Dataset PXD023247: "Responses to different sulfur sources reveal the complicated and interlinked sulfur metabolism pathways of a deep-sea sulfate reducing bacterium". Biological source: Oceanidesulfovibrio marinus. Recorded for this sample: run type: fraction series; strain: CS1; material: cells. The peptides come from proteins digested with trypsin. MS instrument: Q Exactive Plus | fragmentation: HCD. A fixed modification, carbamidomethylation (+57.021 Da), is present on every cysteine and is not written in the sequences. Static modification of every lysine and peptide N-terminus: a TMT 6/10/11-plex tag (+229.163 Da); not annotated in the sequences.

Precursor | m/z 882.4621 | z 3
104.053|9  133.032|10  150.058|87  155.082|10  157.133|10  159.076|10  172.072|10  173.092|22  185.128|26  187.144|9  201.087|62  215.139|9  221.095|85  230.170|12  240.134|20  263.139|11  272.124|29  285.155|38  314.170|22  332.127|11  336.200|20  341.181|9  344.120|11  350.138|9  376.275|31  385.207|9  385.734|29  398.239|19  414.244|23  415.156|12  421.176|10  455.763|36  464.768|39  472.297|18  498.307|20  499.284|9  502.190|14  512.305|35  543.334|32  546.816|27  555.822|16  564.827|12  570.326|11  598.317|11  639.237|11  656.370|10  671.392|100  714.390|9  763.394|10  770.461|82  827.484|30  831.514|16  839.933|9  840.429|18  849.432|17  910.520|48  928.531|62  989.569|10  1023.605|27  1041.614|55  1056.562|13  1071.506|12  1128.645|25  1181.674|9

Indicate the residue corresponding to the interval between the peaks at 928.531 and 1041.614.
The gap comes to 113.083. The residue that fits is leucine or isoleucine (L/I), residue mass 113.084.

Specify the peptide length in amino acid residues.
The peptide is 24 residues long.

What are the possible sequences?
{"EIAQVGTISANNDATIGNIIAEAM": "almost certain"}

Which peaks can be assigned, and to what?
104.053 (immonium M) | 150.058 (y(1)) | 155.082 (int AT-H2O) | 157.133 (int IA-CO) | 159.076 (int GT) | 172.072 (int GN) | 173.092 (int AT) | 185.128 (int IA) | 187.144 (int TI-CO) | 201.087 (int AE) | 215.139 (int TI) | 221.095 (y(2)) | 230.170 (whole tag) | 272.124 (int AEA) | 285.155 (int QVG) | 314.170 (int IAE) | 332.127 (y(3)-H2O) | 344.120 (int NND) | 350.138 (y(3)) | 385.207 (int IAEA) | 398.239 (int IGNI) | 415.156 (int ANND) | 421.176 (y(4)) | 472.297 (b(2)) | 543.334 (b(3)) | 671.392 (b(4)) | 770.461 (b(5)) | 827.484 (b(6)) | 910.520 (b(7)-H2O) | 928.531 (b(7)) | 1023.605 (b(8)-H2O) | 1041.614 (b(8)) | 1128.645 (b(9)) | 1181.674 (b(10)-H2O)

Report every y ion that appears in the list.
y1, y2, y3 and y4.

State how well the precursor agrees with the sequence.
The mass error is +2.4 ppm, as the calculated m/z is 882.4600.

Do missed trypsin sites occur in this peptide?
Count: 0.

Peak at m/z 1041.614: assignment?
Ion b(8) is the peak at m/z 1041.614: the first 8 residues (EIAQVGTI), charge 1+.